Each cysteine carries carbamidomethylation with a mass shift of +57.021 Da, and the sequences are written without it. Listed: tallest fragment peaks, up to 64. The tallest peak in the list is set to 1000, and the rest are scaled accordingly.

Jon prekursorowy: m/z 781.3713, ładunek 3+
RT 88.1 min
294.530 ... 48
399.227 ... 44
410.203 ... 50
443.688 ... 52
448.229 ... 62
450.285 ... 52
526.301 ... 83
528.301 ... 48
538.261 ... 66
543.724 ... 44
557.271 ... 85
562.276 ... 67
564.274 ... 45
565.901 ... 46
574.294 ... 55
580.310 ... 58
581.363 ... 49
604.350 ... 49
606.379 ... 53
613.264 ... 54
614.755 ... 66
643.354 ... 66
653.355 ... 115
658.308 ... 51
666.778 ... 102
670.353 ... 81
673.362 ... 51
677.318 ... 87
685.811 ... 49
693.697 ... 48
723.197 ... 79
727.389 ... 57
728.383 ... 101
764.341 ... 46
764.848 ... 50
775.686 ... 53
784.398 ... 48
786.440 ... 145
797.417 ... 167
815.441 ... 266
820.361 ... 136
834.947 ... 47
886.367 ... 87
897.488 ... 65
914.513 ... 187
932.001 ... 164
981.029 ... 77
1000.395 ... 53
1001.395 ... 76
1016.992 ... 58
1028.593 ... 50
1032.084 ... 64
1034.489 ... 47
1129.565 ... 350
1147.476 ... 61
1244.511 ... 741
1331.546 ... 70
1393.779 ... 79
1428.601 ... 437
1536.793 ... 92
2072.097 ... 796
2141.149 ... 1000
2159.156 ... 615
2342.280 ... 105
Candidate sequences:
- FLQNALGAVPSPFDCYLCNR, highly likely, 90%
Mods: only the fixed ones; Precursor error: -2.7 ppm; Matched intensity: 31%; Backbone bonds with an ion: 8 of 19; Neutral mass: 2341.092 Da
Labelled peaks:
ion	m/z
b5-17	557.271
y4	562.276
b5	574.294
b6-17	670.353
b7-17	727.389
y12^2	764.341
y12^2 13C	764.848
precursor-17^3	775.686
b8-18	797.417
b8	815.441
b9-17	897.488
b9	914.513
y7	1000.395
y8	1147.476
y9	1244.511
y10	1331.546
y11	1428.601

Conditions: The digesting enzyme was trypsin. The mass spectrometer used for acquisition was timsTOF Pro.